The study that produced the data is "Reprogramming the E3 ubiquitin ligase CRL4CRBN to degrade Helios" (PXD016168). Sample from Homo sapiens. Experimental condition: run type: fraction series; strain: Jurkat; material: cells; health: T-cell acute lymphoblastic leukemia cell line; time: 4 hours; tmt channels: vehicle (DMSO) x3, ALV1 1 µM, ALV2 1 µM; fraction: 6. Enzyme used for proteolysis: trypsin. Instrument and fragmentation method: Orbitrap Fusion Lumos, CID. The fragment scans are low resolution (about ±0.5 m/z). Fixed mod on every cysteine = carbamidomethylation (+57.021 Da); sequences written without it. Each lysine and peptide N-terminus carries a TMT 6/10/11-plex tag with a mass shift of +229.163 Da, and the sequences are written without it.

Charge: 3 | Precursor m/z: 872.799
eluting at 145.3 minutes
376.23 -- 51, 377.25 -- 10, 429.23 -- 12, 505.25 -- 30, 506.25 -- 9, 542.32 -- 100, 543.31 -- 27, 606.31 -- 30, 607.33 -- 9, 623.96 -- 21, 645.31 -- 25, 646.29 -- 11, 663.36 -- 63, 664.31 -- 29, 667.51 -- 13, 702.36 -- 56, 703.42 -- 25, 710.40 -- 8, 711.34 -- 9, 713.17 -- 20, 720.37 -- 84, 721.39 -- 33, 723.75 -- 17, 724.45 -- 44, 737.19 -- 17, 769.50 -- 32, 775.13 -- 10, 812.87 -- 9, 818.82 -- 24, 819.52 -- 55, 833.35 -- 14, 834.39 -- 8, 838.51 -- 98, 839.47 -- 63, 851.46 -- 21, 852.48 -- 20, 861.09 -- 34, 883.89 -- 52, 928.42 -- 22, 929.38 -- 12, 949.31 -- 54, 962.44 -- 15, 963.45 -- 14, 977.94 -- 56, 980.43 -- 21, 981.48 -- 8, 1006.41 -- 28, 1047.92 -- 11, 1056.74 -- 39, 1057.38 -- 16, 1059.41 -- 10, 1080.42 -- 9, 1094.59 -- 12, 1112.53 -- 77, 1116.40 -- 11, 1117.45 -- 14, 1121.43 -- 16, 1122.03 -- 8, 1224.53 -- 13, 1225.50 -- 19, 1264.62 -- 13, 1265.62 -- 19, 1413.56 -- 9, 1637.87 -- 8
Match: QALPAQPESLCIVEMGGTEK, probability 99%
Mods: only the fixed ones
Molecular formula: C107[13C]8H192N26[15N]2O36S2
Theoretical neutral mass: 2615.3705 Da
Intensity explained: 71%
Cleavages seen: 14 of 19
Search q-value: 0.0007
Species: Homo sapiens
Precursor neutral mass: 2615.375 Da
Termini: one end was not made by the enzyme
Order not fixed by the main ion series: Q1-A2, P4-A5, P7-L10
Assigned peaks:
ion	m/z
y1	376.23
y2	505.25
y3	606.31
y4	663.36
y5	720.37
y6	851.46
y7	980.43
y18(2+)	1094.59
b2	429.23
b3	542.32
b5	710.40
b6	838.51
b10	1264.62
b11(2+)	713.17
b12(2+)	769.50
b13(2+)	818.82
b14(2+)	883.89
b15(2+)	949.31
b16(2+)	977.94
b17(2+)	1006.41
b18(2+)	1056.74
y4-H2O	645.31
y5-H2O	702.36
y7-H2O	962.44
y11-H2O(2+)	724.45
b10-H2O(2+)	623.96
y6-H2O or y13-NH3(2+)	833.35
y1 iso1	377.25
y2 iso1	506.25
b3 iso1	543.31
y3 iso1	607.33
y4 iso1	664.31
y5-H2O iso1	703.42
y5 iso1	721.39
b6 iso1	839.47
y7 iso1	981.48